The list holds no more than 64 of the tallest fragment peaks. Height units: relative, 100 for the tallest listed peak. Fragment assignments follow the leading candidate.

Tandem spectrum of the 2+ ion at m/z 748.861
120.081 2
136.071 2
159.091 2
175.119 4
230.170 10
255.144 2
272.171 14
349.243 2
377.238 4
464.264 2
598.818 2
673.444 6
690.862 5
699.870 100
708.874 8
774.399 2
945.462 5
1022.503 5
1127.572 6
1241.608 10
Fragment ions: 175.12 [y1+ +R], 272.17 [y2+ +P], 377.24 [b1+ +[+229.1629]-F], 464.26 [b2+ +S], 774.40 [b4+ +FY], 945.46 [b6+ +GN], 255.14 [y2-NH3+], 1022.50 [y9-H3PO4+], 1127.57 [b8-H3PO4+], 349.24 [a1+], 699.87 [parent-H3PO4++], 120.08 [imm(F)], 230.17 [intact tag]
Suggested sequence: [+229.1629]-FSFYGNLS[+79.9663]PR, near certain
Mods: a TMT 6/10/11-plex tag on the N-terminus and phosphorylation on S8; Explained intensity: 81%; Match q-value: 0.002; Protein: Signal-induced proliferation-associated 1-like protein 2 (SIPA1L2, Q9P2F8); Taxon: Homo sapiens; Observed mass: 1495.707 Da; Stretches of unproven order: F3-Y4, G5-N6, L7-S8

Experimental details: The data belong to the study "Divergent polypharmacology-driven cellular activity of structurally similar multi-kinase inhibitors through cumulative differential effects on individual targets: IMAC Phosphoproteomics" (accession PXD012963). The origin of the sample is Homo sapiens. Sample details: strain: NCI-H1155; material: cells; health: lung cancer cell line; dose: 1 µM; time: 3 h; extract: IMAC phosphopeptide enrichment; tmt channels: DMSO vehicle, foretinib, cabozantinib (duplicates each). Digested with trypsin. Data acquired on Q Exactive.